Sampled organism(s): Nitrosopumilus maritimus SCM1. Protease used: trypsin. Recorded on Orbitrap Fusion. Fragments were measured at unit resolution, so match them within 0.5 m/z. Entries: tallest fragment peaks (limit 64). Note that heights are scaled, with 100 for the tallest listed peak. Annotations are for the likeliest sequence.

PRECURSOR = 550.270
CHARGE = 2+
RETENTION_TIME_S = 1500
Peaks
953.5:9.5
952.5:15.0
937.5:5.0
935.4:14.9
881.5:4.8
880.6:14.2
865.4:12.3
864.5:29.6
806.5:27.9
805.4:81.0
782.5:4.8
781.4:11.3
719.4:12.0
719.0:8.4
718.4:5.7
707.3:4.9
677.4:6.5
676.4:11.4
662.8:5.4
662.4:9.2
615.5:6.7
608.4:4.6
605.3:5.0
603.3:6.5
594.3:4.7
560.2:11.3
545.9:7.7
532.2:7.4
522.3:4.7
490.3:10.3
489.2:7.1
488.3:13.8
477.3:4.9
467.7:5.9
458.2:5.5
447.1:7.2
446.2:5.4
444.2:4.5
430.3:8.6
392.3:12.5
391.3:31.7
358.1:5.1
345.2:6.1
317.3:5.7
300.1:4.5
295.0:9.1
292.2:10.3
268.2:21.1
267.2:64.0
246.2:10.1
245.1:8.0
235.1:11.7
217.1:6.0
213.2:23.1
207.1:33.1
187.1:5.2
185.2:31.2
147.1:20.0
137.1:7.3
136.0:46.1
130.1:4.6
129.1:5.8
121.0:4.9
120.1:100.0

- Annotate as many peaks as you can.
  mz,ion
129.1,y1-H2O
147.1,y1
246.2,y2
267.2,a2
295.0,b2
488.3,y4
594.3,b5-H2O
603.3,y5
718.4,y6
805.4,y7
806.5,y7+i
935.4,b8-H2O or y8-NH3
952.5,y8

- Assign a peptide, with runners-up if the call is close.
  FFSDDELVK - 99%

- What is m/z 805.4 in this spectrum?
  m/z 805.4: y7, the last 7 residues (SDDELVK), charge 1+.

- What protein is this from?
  ABC transporter related (Nmar_1654, A9A1N5), residues 218 to 226.